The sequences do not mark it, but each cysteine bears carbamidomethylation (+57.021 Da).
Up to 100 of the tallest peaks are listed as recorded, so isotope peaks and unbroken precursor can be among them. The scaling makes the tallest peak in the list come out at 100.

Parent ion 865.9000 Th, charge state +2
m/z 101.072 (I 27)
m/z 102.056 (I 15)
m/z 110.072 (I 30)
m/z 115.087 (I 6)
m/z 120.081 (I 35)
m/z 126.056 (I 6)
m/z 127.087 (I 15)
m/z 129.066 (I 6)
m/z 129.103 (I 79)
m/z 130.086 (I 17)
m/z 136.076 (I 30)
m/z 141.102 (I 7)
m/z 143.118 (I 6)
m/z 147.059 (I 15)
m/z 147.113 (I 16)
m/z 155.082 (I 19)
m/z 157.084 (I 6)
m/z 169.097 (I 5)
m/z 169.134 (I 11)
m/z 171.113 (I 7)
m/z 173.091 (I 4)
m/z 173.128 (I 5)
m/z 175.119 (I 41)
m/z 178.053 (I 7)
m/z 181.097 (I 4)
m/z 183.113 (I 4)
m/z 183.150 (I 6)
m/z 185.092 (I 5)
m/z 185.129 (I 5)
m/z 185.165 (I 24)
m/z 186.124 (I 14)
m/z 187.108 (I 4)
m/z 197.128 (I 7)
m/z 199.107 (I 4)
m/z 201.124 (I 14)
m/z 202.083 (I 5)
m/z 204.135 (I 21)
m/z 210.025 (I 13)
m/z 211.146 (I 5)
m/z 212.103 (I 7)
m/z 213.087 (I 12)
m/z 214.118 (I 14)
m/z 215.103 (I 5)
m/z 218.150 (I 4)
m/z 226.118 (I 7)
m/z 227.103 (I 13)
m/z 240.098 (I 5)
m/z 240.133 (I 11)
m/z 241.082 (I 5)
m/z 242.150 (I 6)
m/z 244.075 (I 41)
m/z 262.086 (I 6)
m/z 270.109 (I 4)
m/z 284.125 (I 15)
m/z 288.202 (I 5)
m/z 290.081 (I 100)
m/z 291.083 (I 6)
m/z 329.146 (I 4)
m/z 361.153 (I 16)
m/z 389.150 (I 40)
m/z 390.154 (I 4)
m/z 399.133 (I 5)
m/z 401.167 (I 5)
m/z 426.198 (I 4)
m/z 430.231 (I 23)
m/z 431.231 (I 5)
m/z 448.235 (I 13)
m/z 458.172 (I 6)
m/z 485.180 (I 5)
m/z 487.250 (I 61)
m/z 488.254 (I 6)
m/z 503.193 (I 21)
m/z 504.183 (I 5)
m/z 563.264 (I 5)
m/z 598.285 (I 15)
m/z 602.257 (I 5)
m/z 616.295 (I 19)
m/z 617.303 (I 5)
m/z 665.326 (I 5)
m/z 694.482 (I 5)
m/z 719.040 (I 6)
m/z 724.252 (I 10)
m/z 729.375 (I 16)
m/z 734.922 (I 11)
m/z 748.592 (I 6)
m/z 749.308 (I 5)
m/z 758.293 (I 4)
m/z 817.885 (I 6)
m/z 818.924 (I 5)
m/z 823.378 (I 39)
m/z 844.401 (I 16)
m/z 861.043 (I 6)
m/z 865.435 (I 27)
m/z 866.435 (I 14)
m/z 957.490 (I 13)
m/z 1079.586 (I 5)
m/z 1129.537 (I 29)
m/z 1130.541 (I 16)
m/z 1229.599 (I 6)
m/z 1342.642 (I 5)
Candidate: [Carbamyl]-MDVNVGDIDIEGPEGK (confidence 0.99)
Mods: carbamylation on the N-terminus; Molecular formula: C71H115N19O29S; Monoisotopic mass: 1729.7829 Da; Cleavages seen: 12 of 15; Protein: Neuroblast differentiation-associated protein AHNAK (AHNAK, Q09666); Residues: 1620-1635; Measured neutral mass: 1729.785 Da; Residues whose order the peaks leave open: M1-D2, G6-D7, P13-E14
What each peak is: 102.056 (Imm-E), 129.103 (y1-H2O), 130.086 (y1-NH3), 147.059 (a1), 147.113 (y1), 186.124 (y2-H2O), 187.108 (y2-NH3), 204.135 (y2), 262.086 (a2), 284.125 (internal EGP), 290.081 (b2), 291.083 (b2 isotope), 329.146 (internal DVN), 361.153 (a3), 389.150 (b3), 390.154 (b3 isotope), 401.167 (internal GDID), 430.231 (y4), 431.231 (y4 isotope), 485.180 (b4-H2O), 487.250 (y5), 488.254 (y5 isotope), 503.193 (b4), 598.285 (y6-H2O), 602.257 (b5), 616.295 (y6), 617.303 (y6 isotope), 729.375 (y7), 844.401 (y8), 957.490 (y9), 1129.537 (y11), 1130.541 (y11 isotope), 1342.642 (y13)

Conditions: Organism(s): Homo sapiens. Sample details: material: peripheral blood mononuclear cells; treatment: untreated control; extract: nuclear proteins; method: Q Exactive LC-MS/MS. Enzyme: trypsin. The experiment used HCD for fragmentation.